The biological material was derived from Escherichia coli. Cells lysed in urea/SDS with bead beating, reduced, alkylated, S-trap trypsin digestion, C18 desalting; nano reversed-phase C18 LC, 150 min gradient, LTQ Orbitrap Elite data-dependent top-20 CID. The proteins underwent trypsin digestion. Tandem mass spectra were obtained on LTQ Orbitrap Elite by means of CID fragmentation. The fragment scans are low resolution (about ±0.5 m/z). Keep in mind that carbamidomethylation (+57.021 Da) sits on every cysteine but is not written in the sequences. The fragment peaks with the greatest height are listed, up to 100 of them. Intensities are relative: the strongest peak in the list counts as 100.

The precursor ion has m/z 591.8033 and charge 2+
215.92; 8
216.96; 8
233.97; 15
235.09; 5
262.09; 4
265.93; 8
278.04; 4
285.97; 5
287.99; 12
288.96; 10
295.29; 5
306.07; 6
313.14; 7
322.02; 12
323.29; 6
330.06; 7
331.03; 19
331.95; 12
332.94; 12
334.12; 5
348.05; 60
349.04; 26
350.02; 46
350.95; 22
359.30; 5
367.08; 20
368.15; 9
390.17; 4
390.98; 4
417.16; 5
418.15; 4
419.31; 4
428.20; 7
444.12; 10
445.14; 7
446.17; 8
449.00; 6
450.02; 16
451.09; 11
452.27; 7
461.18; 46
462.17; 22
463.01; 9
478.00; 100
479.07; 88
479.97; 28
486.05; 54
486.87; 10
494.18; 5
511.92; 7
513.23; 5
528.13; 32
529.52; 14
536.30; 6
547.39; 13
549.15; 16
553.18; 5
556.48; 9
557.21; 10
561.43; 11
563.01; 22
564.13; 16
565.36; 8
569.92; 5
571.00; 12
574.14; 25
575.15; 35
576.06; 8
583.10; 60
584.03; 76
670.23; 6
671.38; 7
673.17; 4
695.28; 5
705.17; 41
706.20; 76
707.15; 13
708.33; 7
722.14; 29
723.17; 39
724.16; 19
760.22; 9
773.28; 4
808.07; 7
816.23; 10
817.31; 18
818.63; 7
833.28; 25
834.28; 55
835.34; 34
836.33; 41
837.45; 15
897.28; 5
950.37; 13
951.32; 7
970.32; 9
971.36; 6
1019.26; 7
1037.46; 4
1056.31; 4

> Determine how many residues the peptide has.
Its length is 10 residues.

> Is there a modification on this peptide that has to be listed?
Yes. What should be reported: cyclisation to pyroglutamate on the N-terminus.

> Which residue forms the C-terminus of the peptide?
K, lysine.

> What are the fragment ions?
233.97 [y2], 348.05 [y3], 461.18 [y4], 705.17 [y6], 833.28 [y7], 417.16 [y7^2+], 970.32 [y8], 486.05 [y8^2+], 350.02 [b3], 478.00 [b4], 722.14 [b6], 215.92 [y2-18], 330.06 [y3-18], 331.03 [y3-17], 444.12 [y4-17], 817.31 [b7-18], 1019.26 [b9-17], 322.02 [a3], 450.02 [a4], 574.14 [b5-17 or y5-18], 583.10 [parent-18^2+], 971.36 [y8 13C]

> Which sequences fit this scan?
[Gln->pyro-Glu]-QTHQLMINSK
Posterior probability: 0.99

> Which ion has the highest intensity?
It is b4 at m/z 478.00: the first 4 residues (QTHQ), charge 1+.

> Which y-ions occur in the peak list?
y2, y3, y4, y6, y7 and y8.

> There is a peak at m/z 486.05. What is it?
Peak at m/z 486.05, assigned y8^2+: the last 8 residues (HQLMINSK), charge 2+.

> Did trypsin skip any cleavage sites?
No missed cleavages.